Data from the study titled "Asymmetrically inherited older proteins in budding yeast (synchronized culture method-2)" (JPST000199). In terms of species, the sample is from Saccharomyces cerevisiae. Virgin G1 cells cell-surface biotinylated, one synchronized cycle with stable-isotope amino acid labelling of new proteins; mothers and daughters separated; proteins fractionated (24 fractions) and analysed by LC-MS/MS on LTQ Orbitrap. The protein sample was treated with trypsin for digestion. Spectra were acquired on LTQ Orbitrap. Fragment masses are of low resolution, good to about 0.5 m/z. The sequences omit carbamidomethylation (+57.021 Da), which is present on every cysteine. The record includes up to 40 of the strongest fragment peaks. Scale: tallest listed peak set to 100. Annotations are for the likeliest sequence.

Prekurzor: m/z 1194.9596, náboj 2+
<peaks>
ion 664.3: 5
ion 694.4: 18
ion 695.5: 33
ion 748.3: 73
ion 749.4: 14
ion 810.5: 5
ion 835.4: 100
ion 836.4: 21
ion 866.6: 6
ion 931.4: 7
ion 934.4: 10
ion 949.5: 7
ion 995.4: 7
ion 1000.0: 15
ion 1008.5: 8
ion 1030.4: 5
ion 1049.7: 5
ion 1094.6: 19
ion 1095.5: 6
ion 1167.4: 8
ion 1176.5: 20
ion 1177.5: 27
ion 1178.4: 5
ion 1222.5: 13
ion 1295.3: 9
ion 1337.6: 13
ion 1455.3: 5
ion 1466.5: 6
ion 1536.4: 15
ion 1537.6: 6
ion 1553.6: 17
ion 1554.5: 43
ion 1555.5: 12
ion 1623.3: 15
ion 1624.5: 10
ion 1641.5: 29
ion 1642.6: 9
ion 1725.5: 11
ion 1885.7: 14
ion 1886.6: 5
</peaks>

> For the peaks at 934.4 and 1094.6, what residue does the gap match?
The two peaks differ by 160.2; this matches cysteine (C) with carbamidomethylation, residue mass 160.0.

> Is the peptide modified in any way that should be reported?
Nope.

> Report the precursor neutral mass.
2387.905 Da; that is (m/z − 1.00728) times 2.

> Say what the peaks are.
748.3 is y6; 835.4 is y7 +S; 934.4 is y8 +V; 1094.6 is y9 +C; 1222.5 is y10 +Q; 1337.6 is y11 +D; 1466.5 is y12 +E; 1553.6 is y13 +S; 1725.5 is y15 +GD; 1885.7 is y16 +C; 1000.0 is y17++ +I; 1049.7 is y18++ +V; 664.3 is b5; 1167.4 is b10; 1295.3 is b11 +Q; 1455.3 is b12 +C; 1554.5 is b13 +V; 1641.5 is b14 +S; 1536.4 is b13-H2O or y13-NH3; 749.4 is y6 isotope; 1095.5 is y9 isotope; 1555.5 is b13 isotope; 1642.6 is b14 isotope; 1886.6 is y16 isotope

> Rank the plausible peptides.
CMVICGDSEDQCVSPCGVCR (99%)

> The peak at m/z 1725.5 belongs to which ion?
Ion y15 is the peak at m/z 1725.5: the last 15 residues (GDSEDQCVSPCGVCR), charge 1+.

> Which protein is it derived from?
Cytidine deaminase (CDD1, Q06549), residues 81 to 100.